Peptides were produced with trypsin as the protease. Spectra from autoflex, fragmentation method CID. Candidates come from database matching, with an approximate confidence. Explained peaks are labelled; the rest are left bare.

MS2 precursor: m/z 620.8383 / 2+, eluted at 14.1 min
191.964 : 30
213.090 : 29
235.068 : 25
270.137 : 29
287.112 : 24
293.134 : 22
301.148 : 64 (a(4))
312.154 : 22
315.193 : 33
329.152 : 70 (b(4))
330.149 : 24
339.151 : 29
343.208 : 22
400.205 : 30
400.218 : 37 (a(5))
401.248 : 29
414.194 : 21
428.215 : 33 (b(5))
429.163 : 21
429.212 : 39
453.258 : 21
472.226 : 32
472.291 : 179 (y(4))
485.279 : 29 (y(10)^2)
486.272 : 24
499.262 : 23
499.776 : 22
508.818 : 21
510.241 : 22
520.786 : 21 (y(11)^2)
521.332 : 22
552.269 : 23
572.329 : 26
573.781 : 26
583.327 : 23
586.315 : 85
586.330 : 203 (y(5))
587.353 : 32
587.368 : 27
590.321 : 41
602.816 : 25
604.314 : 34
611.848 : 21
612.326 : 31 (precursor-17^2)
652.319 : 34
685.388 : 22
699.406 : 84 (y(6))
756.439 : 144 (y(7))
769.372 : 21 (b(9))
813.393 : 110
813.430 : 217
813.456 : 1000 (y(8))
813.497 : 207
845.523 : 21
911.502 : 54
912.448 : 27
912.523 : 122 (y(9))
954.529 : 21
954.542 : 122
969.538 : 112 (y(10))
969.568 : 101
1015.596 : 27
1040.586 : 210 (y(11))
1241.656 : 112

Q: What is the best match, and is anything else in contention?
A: {"AEAGVGGINPSIR": "99%"}

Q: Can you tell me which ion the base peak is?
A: You are looking at y(8) at m/z 813.456, which corresponds to the last 8 residues (GGINPSIR), charge 1+.

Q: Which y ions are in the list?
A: y4, y5, y6, y7, y8, y9, y10 and y11.

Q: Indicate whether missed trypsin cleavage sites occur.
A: No site was missed.

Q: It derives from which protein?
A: Uncharacterized protein (P0003B09.10, Q69RL9), residues 41 to 53; the same sequence is also encoded elsewhere (other genes: 1).